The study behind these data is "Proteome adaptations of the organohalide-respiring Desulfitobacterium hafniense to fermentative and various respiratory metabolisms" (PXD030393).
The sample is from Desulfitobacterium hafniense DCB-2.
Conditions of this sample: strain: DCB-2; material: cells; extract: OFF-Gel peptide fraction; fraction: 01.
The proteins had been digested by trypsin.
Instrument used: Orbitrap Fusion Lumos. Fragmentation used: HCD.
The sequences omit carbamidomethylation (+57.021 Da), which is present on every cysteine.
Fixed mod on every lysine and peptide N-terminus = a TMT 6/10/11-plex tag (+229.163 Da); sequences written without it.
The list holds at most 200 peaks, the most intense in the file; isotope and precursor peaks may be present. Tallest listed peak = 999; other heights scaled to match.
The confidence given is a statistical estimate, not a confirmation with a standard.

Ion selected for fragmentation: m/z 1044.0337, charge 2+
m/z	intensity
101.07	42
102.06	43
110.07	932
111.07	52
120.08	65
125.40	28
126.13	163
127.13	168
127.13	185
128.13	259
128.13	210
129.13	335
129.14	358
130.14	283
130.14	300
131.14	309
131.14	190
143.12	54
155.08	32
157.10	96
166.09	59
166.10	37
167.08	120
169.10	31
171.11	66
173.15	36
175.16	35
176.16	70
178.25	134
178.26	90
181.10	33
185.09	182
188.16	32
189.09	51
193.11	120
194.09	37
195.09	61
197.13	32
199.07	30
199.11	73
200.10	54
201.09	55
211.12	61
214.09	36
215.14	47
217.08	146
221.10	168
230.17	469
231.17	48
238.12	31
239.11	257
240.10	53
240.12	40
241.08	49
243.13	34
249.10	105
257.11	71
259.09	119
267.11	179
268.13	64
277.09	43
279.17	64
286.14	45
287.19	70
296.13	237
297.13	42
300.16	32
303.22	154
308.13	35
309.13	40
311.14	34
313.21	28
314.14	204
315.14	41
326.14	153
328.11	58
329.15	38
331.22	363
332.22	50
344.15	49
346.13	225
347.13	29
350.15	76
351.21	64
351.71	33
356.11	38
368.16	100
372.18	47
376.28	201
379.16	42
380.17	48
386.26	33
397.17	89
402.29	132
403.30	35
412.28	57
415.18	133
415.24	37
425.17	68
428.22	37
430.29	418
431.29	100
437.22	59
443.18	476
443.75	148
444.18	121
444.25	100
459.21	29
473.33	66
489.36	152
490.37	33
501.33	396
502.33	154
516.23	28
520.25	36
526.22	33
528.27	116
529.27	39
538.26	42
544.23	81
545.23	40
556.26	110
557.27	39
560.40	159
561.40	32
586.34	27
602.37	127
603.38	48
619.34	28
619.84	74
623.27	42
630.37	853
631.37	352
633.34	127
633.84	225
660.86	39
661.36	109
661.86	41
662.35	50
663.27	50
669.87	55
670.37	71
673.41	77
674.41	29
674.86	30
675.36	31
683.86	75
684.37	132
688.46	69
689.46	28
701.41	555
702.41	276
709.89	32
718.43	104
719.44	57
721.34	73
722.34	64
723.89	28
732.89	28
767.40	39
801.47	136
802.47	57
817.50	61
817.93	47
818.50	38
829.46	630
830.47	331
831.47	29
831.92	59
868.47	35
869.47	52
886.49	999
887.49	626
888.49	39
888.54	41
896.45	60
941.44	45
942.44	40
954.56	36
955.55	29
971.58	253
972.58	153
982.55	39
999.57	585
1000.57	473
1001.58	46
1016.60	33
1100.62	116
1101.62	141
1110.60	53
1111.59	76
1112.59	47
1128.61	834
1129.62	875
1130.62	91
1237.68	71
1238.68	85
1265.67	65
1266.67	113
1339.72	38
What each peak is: 166.09 y1 +F, 279.17 y2 +L, 721.34 y6, 331.22 b1 +T, 430.29 b2 +V, 501.33 b3 +A, 630.37 b4 +E, 701.41 b5 +A, 829.46 b6 +Q, 886.49 b7 +G, 999.57 b8 +L, 1128.61 b9 +E, 1265.67 b10 +H, 633.34 b10 2+, 683.86 b11 2+ +T, 941.44 y8-H2O, 412.28 b2-H2O, 868.47 b7-H2O, 982.55 b8-NH3, 1110.60 b9-H2O, 1111.59 b9-NH3, 674.86 b11-H2O 2+, 767.40 b13-NH3 2+, 303.22 a1, 402.29 a2, 473.33 a3, 602.37 a4, 673.41 a5, 801.47 a6, 971.58 a8, 1100.62 a9, 1237.68 a10, 143.12 internal VA-CO, 157.10 internal PS-CO, 167.08 internal PS-H2O, 171.11 internal VA, 181.10 internal TP-H2O, 185.09 internal PS, 189.09 internal SE-CO, 199.07 internal SE-H2O, 199.11 internal TP, 200.10 internal AQ, 201.09 internal AE, 211.12 internal HT-CO, 215.14 internal LE-CO, 217.08 internal SE, 221.10 internal HT-H2O, 239.11 internal HT, 241.08 internal EE-H2O, 243.13 internal LE, 249.10 internal EH-H2O, 259.09 internal EE, 267.11 internal EH, 268.13 internal TPS-H2O, 286.14 internal TPS, 296.13 internal PSE-H2O, 300.16 internal VAE, 311.14 internal EAQ-H2O, 314.14 internal PSE, 328.11 internal SEE-H2O, 329.15 internal EAQ, 346.13 internal SEE, 350.15 internal EHT-H2O, 368.16 internal EHT, 372.18 internal EEL, 415.18 internal TPSE, 428.22 internal QGLE, 437.22 internal GLEH, 443.18 internal PSEE, 459.21 internal SEEL, 556.26 internal PSEEL, 101.07 immonium Q, 102.06 immonium E, 110.07 immonium H, 120.08 immonium F, 230.17 intact tag, 126.13 reporter, 127.13 reporter, 127.13 reporter, 128.13 reporter, 128.13 reporter, 129.13 reporter, 129.14 reporter, 130.14 reporter, 130.14 reporter, 131.14 reporter, 131.14 reporter, 111.07 immonium H M+1, 231.17 intact tag M+1, 240.12 internal HT M+1, 297.13 internal PSE-H2O M+1, 315.14 internal PSE M+1, 332.22 b1 M+1, 347.13 internal SEE M+1, 403.30 a2 M+1, 431.29 b2 M+1, 444.18 internal PSEE M+1, 502.33 b3 M+1, 557.27 internal PSEEL M+1, 603.38 a4 M+1, 631.37 b4 M+1, 674.41 a5 M+1, 675.36 b11-H2O 2+ M+1, 702.41 b5 M+1, 722.34 y6 M+1, 802.47 a6 M+1, 830.47 b6 M+1, 831.47 b6 M+2, 887.49 b7 M+1, 888.49 b7 M+2, 942.44 y8-H2O M+1, 972.58 a8 M+1, 1000.57 b8 M+1, 1001.58 b8 M+2, 1101.62 a9 M+1, 1112.59 b9-NH3 M+1, 1129.62 b9 M+1, 1130.62 b9 M+2, 1238.68 a10 M+1
Putative peptide: TVAEAQGLEHTPSEELF
Confidence: confident, 99%
Molecular formula: C89[13C]4H144N21[15N]O32
Calculated mass: 2086.0422 Da
Matched intensity: 80%
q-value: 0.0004
Source protein: Alanine dehydrogenase (Dhaf_2068, B8FRW7)
Location: 355-371
Precursor neutral mass: 2086.053 Da
Order not shown by the fragments: P12-E15